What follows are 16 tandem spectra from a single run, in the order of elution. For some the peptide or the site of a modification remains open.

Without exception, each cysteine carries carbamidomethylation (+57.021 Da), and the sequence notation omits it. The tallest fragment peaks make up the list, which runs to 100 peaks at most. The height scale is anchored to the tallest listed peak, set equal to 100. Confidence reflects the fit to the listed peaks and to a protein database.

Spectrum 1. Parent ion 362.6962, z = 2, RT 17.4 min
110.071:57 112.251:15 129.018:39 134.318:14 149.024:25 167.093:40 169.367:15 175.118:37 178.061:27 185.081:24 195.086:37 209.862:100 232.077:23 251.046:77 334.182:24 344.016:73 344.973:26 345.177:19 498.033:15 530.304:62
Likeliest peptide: GHVGAQR, 50%
Identified fragments: 175.118 = y1; 530.304 = y5; 334.182 = y6(2+); 195.086 = b2; 167.093 = a2; 110.071 = imm H

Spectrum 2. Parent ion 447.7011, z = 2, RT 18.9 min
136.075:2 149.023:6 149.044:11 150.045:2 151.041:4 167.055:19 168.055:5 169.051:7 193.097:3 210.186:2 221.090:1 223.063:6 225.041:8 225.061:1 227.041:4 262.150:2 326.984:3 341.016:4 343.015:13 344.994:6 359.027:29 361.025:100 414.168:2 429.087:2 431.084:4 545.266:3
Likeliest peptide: GYEPADSR, 45%
Identified fragments: 262.150 = y2; 545.266 = y5; 221.090 = b2; 193.097 = a2; 136.075 = imm Y

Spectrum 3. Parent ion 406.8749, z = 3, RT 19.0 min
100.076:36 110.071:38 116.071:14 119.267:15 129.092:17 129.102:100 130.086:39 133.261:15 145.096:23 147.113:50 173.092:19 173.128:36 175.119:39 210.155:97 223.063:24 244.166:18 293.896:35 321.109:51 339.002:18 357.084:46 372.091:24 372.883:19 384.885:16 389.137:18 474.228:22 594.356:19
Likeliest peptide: unidentified

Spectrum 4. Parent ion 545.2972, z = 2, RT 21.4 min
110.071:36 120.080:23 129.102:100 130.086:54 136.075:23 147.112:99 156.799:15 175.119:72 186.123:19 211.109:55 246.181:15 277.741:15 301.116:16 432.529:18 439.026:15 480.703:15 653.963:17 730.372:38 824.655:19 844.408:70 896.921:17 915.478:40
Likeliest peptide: unknown

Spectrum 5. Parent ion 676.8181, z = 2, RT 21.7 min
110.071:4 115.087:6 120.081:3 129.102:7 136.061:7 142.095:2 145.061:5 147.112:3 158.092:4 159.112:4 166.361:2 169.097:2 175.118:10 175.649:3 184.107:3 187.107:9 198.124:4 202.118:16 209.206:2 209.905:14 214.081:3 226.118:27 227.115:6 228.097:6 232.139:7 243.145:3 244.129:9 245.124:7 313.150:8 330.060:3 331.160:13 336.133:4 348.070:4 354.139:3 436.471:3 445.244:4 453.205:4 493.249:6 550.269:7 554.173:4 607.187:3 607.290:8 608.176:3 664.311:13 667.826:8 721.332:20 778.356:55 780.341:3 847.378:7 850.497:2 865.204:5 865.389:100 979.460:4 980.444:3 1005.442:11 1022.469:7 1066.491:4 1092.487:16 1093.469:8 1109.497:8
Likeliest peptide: unassigned

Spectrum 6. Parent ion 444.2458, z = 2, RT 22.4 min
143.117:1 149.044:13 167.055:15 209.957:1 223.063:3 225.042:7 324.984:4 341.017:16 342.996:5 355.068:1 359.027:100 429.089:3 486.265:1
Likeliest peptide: IEEQLAGK, 45%
Identified fragments: no assignments

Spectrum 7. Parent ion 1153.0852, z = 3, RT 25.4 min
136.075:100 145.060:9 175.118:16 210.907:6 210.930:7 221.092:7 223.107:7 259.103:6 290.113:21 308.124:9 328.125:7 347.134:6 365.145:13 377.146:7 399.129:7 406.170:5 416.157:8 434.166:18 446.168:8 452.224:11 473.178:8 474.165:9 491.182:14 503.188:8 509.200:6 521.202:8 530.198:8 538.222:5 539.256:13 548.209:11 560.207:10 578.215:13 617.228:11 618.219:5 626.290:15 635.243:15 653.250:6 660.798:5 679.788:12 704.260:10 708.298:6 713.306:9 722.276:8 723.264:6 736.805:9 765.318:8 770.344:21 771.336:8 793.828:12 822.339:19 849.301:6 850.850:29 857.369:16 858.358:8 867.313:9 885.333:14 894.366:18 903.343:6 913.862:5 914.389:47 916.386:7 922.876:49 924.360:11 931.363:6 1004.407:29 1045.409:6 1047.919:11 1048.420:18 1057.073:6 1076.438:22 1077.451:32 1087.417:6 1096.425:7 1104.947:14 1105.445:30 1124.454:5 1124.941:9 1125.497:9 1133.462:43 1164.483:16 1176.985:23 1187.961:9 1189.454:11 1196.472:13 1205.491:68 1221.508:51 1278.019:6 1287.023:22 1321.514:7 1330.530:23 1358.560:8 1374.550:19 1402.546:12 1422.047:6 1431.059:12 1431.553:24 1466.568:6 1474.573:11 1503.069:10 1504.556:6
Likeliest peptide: unidentified

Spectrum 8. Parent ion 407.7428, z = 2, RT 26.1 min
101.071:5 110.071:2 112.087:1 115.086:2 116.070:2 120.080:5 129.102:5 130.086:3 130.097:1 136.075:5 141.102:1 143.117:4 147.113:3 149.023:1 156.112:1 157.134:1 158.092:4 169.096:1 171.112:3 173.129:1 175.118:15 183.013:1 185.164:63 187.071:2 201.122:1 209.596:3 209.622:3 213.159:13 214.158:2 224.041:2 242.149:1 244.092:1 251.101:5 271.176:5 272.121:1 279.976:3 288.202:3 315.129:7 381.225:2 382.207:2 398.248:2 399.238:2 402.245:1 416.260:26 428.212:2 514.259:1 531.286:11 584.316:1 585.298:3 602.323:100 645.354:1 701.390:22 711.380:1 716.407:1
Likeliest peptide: LVADQIR, 95%
Identified fragments: 175.118 = y1; 288.202 = y2; 416.260 = y3; 531.286 = y4; 602.323 = y5; 701.390 = y6; 213.159 = b2; 158.092 = y1-NH3; 271.176 = y2-NH3; 398.248 = y3-H2O; 514.259 = y4-NH3; 584.316 = y5-H2O; 585.298 = y5-NH3; 185.164 = a2; 143.117 = internal VA-CO; 171.112 = internal VA; 187.071 = internal AD; 242.149 = internal QI; 244.092 = internal DQ; 315.129 = internal ADQ; 428.212 = internal ADQI; 101.071 = imm Q; 112.087 = imm R-NH3

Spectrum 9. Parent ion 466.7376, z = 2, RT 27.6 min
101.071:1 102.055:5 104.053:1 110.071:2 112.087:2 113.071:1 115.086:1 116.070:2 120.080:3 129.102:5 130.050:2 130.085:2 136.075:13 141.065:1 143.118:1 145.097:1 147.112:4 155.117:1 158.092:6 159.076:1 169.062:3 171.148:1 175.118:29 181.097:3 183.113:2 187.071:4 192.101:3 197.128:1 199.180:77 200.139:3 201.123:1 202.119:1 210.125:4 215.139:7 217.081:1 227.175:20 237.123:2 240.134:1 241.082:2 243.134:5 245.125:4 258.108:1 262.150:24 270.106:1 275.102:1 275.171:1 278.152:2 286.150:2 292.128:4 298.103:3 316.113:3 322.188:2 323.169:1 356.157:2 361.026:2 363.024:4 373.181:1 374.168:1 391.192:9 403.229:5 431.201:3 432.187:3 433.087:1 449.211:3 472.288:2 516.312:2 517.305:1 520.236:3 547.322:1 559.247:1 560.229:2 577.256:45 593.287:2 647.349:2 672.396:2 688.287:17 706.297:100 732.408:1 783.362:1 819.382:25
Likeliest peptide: LLEGEESR, 98%
Identified fragments: 175.118 = y1; 262.150 = y2; 391.192 = y3; 520.236 = y4; 577.256 = y5; 706.297 = y6; 819.382 = y7; 227.175 = b2; 158.092 = y1-NH3; 245.125 = y2-NH3; 373.181 = y3-H2O; 374.168 = y3-NH3; 559.247 = y5-H2O; 560.229 = y5-NH3; 688.287 = y6-H2O; 199.180 = a2; 159.076 = internal EG-CO; 169.062 = internal EG-H2O; 187.071 = internal EG; 215.139 = internal LE-CO; 217.081 = internal ES; 243.134 = internal LE; 298.103 = internal EGE-H2O; 316.113 = internal EGE; 102.055 = imm E; 112.087 = imm R-NH3

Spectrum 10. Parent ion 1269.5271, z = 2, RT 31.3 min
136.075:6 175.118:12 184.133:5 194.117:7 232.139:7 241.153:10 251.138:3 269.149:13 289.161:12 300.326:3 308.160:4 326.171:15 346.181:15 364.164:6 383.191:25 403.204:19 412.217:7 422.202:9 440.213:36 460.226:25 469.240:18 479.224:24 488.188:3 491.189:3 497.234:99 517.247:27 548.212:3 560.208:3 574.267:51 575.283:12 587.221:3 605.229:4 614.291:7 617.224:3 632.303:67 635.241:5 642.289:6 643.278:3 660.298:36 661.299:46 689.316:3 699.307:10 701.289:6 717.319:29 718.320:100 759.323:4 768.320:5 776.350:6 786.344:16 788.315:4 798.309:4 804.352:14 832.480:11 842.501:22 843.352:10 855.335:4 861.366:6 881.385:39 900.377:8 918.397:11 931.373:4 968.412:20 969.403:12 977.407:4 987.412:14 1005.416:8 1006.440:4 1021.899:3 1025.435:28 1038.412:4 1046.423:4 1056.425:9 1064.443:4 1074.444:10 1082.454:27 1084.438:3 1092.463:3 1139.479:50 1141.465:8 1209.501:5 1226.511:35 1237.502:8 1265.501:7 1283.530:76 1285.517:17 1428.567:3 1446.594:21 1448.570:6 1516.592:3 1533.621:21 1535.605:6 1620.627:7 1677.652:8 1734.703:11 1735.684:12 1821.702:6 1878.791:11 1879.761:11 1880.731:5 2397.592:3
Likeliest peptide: no peptide assigned

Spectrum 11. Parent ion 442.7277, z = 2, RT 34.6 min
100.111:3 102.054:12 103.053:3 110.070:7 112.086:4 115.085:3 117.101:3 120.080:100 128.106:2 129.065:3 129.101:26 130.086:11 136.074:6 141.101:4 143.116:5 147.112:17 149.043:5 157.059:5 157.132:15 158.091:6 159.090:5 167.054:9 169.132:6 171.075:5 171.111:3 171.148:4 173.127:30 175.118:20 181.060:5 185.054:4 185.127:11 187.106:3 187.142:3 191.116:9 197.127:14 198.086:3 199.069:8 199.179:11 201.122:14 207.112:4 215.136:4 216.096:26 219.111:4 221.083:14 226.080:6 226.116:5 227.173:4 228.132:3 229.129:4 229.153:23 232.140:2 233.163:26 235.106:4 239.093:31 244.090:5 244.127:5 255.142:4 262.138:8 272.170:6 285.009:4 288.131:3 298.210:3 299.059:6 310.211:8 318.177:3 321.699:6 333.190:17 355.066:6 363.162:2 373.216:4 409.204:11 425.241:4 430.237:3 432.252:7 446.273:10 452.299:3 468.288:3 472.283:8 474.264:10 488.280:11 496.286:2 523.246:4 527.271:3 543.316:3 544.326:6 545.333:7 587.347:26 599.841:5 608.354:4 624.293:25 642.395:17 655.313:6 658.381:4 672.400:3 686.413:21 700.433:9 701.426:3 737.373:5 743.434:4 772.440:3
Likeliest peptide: FITNFDK, 95%
Identified fragments: 147.112 = y1; 262.138 = y2; 409.204 = y3; 523.246 = y4; 624.293 = y5; 737.373 = y6; 129.101 = y1-H2O; 130.086 = y1-NH3; 244.127 = y2-H2O; 233.163 = a2; 363.162 = internal TNF; 120.080 = imm F

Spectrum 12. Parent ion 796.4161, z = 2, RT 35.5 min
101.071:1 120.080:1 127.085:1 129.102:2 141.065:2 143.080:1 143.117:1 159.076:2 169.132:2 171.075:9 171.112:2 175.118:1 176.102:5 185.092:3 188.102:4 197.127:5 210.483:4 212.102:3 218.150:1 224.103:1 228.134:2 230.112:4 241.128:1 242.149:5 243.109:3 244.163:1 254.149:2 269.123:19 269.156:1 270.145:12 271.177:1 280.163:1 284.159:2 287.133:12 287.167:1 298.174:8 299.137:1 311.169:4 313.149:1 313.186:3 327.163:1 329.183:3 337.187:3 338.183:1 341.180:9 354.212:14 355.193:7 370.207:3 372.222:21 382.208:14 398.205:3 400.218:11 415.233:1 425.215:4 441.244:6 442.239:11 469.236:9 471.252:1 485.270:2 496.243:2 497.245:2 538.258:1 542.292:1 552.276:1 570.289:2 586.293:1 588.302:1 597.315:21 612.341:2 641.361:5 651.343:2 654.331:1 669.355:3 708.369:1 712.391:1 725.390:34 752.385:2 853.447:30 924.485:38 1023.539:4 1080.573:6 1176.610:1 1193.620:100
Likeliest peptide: no reliable match

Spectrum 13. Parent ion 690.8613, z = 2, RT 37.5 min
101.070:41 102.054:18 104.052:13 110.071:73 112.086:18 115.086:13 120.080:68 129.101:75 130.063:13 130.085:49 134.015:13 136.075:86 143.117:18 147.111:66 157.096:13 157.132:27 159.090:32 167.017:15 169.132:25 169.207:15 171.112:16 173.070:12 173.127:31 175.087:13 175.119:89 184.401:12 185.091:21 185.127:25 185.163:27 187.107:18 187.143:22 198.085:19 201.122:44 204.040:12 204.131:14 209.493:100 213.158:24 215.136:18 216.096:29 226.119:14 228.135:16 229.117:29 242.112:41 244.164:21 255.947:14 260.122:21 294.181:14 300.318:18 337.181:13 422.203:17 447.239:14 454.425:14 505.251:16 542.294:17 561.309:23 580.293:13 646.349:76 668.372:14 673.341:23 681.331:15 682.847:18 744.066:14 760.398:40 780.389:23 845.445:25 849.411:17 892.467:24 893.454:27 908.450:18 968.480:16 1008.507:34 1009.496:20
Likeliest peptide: TTGIVETHFTFK, 75%
Identified fragments: 147.111 = y1; 294.181 = y2; 542.294 = y4; 780.389 = y6; 1008.507 = y8; 260.122 = b3; 129.101 = y1-H2O; 130.085 = y1-NH3; 185.091 = b2-H2O; 242.112 = b3-H2O; 968.480 = b9-H2O; 102.054 = imm E; 110.071 = imm H; 120.080 = imm F

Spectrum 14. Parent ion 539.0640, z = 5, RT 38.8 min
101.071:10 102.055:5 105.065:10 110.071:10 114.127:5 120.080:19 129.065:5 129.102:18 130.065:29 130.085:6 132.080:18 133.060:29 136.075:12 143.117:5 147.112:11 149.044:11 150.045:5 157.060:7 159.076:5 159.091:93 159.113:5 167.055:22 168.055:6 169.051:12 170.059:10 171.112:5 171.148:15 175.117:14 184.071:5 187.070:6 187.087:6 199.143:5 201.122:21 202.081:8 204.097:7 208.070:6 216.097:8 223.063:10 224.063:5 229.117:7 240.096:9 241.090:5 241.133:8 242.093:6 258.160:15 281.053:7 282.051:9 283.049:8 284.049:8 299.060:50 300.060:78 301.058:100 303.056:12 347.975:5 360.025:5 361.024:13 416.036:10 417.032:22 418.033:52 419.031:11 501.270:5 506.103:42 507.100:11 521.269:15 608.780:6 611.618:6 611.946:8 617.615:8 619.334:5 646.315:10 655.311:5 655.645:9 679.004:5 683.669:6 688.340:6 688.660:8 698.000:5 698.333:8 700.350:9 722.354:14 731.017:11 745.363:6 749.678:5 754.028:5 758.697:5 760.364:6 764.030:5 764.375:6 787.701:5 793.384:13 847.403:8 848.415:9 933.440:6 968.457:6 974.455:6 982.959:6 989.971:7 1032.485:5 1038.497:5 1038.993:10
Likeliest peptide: unidentified

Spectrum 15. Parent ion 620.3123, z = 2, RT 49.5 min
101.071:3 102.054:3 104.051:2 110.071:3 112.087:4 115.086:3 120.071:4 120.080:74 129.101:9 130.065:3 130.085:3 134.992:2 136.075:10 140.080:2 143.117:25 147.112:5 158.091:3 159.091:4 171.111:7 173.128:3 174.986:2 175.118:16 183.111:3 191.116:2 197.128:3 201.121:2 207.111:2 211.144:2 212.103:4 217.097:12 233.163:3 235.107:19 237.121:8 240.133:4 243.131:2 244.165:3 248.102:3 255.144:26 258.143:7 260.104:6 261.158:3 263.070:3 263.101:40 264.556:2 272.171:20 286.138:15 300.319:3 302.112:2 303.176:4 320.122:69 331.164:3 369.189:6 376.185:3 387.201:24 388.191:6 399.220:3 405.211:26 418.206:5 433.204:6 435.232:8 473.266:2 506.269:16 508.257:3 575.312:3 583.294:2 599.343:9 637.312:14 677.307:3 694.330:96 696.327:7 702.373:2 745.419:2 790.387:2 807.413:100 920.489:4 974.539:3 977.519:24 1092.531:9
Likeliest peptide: no reliable match

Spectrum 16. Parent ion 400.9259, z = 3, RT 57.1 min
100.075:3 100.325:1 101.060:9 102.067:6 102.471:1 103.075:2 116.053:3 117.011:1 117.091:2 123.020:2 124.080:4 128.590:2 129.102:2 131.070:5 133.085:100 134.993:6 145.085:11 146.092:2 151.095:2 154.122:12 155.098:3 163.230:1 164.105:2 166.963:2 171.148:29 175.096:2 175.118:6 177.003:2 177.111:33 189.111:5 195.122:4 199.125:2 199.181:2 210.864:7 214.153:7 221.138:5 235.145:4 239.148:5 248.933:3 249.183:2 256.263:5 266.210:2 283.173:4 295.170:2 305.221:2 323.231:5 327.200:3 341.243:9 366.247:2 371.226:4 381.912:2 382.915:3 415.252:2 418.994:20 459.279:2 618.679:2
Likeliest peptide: unknown

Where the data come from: The digest was prepared with trypsin. Mass spectrometer used: Q Exactive HF-X.